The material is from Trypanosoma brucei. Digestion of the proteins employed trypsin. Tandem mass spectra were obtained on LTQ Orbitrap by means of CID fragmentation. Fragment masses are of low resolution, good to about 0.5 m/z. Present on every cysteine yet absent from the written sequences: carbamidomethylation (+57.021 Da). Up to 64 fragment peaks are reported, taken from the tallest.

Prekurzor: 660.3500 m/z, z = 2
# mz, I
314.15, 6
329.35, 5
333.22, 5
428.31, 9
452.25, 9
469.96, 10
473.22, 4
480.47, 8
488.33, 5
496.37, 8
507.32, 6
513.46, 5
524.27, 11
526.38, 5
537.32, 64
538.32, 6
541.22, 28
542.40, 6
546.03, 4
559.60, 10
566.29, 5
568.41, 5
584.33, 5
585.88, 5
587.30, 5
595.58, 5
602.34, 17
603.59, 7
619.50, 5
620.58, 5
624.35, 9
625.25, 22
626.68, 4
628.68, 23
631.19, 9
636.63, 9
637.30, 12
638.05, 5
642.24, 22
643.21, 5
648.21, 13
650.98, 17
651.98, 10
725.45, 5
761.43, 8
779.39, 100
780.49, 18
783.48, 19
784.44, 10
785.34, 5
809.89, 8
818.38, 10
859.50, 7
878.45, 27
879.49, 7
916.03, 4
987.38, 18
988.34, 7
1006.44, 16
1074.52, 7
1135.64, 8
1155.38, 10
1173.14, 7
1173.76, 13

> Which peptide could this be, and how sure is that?
LAEQVLEGM[+15.9949]SVK
Certainty: near certain, 99%

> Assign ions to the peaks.
y7: 779.39
y5: 537.32
b5: 541.22
y8: 878.45
b7: 783.48
y7+i: 780.49
b9: 987.38
y9: 1006.44
y6-H2O: 648.21
b11: 1173.76
b6-NH3: 637.30
b5-NH3: 524.27
b7+i: 784.44
y4: 480.47
y7-H2O: 761.43
y10: 1135.64
y8+i: 879.49
b9+i: 988.34
b10: 1074.52
y5+i: 538.32
b3: 314.15
b5+i: 542.40
y3: 333.22
y10(2+): 568.41

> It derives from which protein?
T-complex protein 1 subunit delta (Tb10.70.7050, Q38CD4), residues 129 to 140.

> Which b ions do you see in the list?
b3, b5, b7, b9, b10 and b11.